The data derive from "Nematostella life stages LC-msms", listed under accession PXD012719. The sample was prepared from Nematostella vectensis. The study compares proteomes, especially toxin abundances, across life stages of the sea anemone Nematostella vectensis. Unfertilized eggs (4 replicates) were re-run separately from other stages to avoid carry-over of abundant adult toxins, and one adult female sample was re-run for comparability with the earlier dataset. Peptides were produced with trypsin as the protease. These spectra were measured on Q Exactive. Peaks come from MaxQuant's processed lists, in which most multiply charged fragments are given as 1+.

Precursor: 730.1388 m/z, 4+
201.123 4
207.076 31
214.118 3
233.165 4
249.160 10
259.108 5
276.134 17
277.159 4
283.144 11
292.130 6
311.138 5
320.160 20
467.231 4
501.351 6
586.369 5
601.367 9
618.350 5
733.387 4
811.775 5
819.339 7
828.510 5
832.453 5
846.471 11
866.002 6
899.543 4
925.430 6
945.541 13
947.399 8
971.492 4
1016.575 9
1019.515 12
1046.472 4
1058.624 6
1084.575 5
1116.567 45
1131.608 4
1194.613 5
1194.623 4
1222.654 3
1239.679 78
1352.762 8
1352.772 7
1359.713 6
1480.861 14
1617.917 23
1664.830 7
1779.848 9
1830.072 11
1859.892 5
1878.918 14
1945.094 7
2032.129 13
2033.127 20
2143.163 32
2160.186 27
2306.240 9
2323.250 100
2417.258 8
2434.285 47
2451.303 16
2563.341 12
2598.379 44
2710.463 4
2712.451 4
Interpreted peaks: 586.369 is y5; 828.510 is y7 +NK; 899.543 is y8 +A; 1239.679 is y11 +PNE; 1352.762 is y12 +I; 1480.861 is y13 +K; 1617.917 is y14 +H; 866.002 is y15++ +I; 1830.072 is y16 +V; 1945.094 is y17 +D; 2032.129 is y18 +S; 1016.575 is y18++; 2160.186 is y19 +Q; 2323.250 is y20 +Y; 2451.303 is y21 +Q; 2598.379 is y22 +F; 207.076 is b1 +[Carbamyl]-Y; 320.160 is b2 +I; 467.231 is b3 +F; 1222.654 is y11-NH3; 2143.163 is y19-NH3; 2306.240 is y20-NH3; 2434.285 is y21-NH3; 276.134 is int. FQ; 292.130 is int. QY; 2033.127 is y18 M+1
Putative IDs:
  [Carbamyl]-YIFQYQSDVIHKIPNEANKQIGLR (confidence 0.85)
  anything else (confidence 0.15)
Monoisotopic mass: 2916.5246 Da
Explained intensity: 66%
Bonds covered: 16 of 23
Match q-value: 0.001
Neutral mass: 2916.526 Da